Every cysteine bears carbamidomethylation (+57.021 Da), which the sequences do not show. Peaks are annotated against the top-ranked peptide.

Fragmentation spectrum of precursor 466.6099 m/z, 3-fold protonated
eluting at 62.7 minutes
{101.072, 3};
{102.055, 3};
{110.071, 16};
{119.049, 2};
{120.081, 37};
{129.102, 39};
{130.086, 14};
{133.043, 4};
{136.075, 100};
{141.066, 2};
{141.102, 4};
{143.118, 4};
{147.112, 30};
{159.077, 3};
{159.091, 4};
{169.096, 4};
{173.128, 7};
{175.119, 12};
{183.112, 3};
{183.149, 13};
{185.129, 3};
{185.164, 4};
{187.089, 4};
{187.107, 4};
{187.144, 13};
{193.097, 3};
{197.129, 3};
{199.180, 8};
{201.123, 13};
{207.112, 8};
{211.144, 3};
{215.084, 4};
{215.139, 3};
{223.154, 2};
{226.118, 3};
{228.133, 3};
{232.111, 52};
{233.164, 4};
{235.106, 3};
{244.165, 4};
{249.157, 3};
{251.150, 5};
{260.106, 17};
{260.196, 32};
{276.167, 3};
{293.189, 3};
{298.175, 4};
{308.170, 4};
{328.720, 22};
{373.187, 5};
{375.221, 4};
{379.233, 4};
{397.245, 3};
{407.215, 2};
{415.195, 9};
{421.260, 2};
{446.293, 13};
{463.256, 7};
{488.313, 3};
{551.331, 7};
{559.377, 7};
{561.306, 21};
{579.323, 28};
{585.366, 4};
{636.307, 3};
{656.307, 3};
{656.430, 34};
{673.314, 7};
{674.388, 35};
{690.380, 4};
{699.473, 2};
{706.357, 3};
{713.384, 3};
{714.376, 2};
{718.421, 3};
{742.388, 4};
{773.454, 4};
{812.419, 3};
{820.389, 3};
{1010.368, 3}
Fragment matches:
imm. Y 136.08
y1-H2O 129.10
y6 656.43
y2 260.20
y1 147.11
b6 579.32
y6^2 328.72
b6-H2O 561.31
imm. H 110.07
y1-NH3 130.09
IS internal 201.12
PI-CO internal 183.15
y4 446.29
IS-CO internal 173.13
a6 551.33
y5 559.38
b2 251.15
SV internal 187.11
b7 742.39
PIS internal 298.18
SV-H2O internal 169.10
b3 308.17
y4-NH3^2 215.14
PISV internal 397.25
TG internal 159.08
IS-H2O internal 183.11
PI internal 211.14
TG-H2O internal 141.07
b4 421.26
a2 223.15
Top hit: HIGITGYPISVLK
Match probability: 99%
Other candidates: n/a
Mods: none
Calculated monoisotopic mass: 1396.8078 Da
Error: +0.0 ppm
Share of listed intensity explained: 57%
From protein: NADP-dependent oxidoreductase domain-containing protein (100114845, A0A7M7J559)
Order not shown by the fragments: H1-I2, T5-G6, S10-V11

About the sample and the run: Sample organism: Nasonia vitripennis. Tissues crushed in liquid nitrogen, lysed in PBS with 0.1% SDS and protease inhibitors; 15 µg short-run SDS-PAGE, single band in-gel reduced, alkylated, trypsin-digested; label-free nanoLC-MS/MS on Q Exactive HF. Protease used: trypsin. Analysis was carried out on Q Exactive HF.